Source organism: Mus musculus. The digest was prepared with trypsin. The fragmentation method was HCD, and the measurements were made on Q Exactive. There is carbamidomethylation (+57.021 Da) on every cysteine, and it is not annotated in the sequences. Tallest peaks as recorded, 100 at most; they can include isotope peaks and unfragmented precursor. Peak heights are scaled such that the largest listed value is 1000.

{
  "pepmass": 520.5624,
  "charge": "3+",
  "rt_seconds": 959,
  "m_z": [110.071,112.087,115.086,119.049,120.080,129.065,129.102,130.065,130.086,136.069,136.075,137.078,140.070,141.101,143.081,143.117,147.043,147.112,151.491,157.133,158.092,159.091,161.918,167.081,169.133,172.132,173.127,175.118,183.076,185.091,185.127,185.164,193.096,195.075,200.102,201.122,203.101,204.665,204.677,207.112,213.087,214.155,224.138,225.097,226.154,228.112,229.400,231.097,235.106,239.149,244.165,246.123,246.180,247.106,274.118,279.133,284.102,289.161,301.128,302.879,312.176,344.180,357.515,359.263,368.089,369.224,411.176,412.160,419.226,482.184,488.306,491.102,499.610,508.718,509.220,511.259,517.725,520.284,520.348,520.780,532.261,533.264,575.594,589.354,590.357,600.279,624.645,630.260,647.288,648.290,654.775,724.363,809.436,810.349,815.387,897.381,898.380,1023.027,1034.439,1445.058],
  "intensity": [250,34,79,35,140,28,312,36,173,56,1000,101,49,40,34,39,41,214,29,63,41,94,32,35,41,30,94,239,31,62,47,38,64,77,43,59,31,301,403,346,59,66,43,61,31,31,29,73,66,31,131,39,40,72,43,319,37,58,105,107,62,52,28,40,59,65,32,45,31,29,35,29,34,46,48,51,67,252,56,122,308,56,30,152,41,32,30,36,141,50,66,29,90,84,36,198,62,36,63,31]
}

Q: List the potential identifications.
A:
- AYQYHSYN(+0.98)GWNR [90%]

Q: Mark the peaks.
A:
imm H 110.071
imm R-NH3 112.087
imm Y 136.075
imm Y isotope 137.078
y1-NH3 158.092
imm W 159.091
y1 175.118
a2 207.112
b2 235.106
y2 289.161
y8-H2O^2+ 508.718
y8-H2O^2+ isotope 509.220
y8^2+ 517.725
y4 532.261
y4 isotope 533.264
y5-NH3 630.260
y5 647.288
y5 isotope 648.290
y10-NH3^2+ 654.775
y6 810.349
y7 897.381
y7 isotope 898.380
y8 1034.439

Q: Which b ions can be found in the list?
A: b2.

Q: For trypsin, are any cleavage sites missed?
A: Missed sites: 0.

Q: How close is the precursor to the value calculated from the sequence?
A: +4.1 ppm, based on a calculated m/z of 520.5603.

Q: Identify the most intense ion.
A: You are looking at imm Y at m/z 136.075, which corresponds to the immonium ion of tyrosine.